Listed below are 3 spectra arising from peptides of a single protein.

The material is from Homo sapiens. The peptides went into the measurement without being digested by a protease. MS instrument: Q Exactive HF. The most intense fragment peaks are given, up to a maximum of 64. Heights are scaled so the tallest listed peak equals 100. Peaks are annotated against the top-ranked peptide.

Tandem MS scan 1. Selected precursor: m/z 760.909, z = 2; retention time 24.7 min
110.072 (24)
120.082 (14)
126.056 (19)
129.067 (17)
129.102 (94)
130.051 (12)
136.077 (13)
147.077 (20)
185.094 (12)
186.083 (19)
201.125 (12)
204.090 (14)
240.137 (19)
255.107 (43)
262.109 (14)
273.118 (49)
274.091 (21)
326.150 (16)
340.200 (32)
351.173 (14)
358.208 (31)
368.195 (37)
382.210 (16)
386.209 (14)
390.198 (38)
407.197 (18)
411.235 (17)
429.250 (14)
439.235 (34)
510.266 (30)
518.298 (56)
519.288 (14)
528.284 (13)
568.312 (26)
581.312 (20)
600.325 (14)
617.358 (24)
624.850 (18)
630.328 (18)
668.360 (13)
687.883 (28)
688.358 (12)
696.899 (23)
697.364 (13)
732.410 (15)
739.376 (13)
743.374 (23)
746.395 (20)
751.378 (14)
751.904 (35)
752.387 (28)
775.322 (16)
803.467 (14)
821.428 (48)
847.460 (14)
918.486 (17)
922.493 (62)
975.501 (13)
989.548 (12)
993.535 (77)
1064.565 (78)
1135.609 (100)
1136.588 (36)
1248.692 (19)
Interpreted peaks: 147.077 (y1+), 390.198 (y3+), 518.298 (y4+), 617.358 (y5+), 922.493 (y8+), 993.535 (y9+), 1064.565 (y10+), 1135.609 (y11+), 568.312 (y11++), 1248.692 (y12+), 624.850 (y12++), 668.360 (y13++), 732.410 (y15++), 129.067 (b2+), 273.118 (b4+), 386.209 (b5+), 528.284 (b7+), 687.883 (b15++), 130.051 (y1-NH3+), 600.325 (y5-NH3+), 688.358 (y14-NH3++), 255.107 (b4-H2O+), 368.195 (b5-H2O+), 439.235 (b6-H2O+), 510.266 (b7-H2O+), 581.312 (b8-H2O+), 739.376 (b10-H2O+), 358.208 (a5+), 751.904 (precursor-H2O++), 752.387 (precursor-NH3++), 201.125 (int. SI), 120.082 (imm. F)
Peptide: GAGSIAAATGFVKKDQ
P(correct): 99%

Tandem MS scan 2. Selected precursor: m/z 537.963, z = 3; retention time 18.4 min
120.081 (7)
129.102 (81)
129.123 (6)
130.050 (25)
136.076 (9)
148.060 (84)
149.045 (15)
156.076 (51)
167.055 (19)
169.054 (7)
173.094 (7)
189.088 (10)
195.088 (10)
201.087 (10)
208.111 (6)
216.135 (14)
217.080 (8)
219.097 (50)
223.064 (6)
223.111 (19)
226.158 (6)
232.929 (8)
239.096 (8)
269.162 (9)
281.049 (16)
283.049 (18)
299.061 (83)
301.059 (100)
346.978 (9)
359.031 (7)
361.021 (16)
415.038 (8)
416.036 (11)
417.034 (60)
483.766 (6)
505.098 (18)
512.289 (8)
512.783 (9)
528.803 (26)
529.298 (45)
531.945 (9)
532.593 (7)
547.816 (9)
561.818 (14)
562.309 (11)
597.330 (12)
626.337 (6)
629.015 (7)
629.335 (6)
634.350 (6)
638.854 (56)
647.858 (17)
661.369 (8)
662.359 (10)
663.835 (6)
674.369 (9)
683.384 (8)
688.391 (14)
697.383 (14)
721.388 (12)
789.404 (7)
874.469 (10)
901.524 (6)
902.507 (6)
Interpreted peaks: 148.060 (y1+), 219.097 (y2+), 216.135 (b2+), 483.766 (b9++), 512.289 (b10++), 561.818 (b11++), 597.330 (b12++), 647.858 (b13++), 697.383 (b14++), 130.050 (y1-H2O+), 201.087 (y2-H2O+), 638.854 (b13-H2O++), 688.391 (b14-H2O++)
Peptide: SKTKEGVVHGVATVAE
P(correct): 99%

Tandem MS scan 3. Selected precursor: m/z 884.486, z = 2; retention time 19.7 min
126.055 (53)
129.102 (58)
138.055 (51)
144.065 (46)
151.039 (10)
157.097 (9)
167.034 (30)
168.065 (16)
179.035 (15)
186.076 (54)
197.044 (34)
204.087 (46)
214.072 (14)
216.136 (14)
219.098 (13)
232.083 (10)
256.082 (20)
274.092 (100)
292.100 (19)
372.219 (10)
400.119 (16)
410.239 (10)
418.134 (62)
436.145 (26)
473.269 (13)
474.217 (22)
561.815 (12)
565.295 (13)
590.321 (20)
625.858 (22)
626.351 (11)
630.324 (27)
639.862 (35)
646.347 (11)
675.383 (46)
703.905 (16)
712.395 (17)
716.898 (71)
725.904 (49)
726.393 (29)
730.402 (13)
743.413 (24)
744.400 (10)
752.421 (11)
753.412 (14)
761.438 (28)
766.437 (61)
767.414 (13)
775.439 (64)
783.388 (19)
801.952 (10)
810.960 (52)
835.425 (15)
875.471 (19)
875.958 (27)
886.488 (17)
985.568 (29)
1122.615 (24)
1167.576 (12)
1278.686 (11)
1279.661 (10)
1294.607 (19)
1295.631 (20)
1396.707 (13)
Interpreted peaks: 219.098 (y2+), 646.347 (y7+), 783.388 (y8+), 157.097 (b2+), 372.219 (b4+), 473.269 (b5+), 730.402 (b7+), 886.488 (b9+), 985.568 (b10+), 1122.615 (b11+), 561.815 (b11++), 590.321 (b12++), 639.862 (b13++), 675.383 (b14++), 725.904 (b15++), 775.439 (b16++), 810.960 (b17++), 1278.686 (y13-NH3+), 712.395 (b7-H2O+), 716.898 (b15-H2O++), 766.437 (b16-H2O++), 801.952 (b17-H2O++), 129.102 (a2+), 216.136 (a3+), 875.471 (precursor-H2O++), 875.958 (precursor-NH3++)
Peptide: VGSKTKEGVVHGVATVAE
P(correct): 99%

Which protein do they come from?
Alpha-synuclein (SNCA, P37840).

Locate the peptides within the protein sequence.
VGSKTKEGVVHGVATVAE (40-57), SKTKEGVVHGVATVAE (42-57), GAGSIAAATGFVKKDQ (84-99).

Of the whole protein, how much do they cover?
34 of 140 residues; coverage 24%.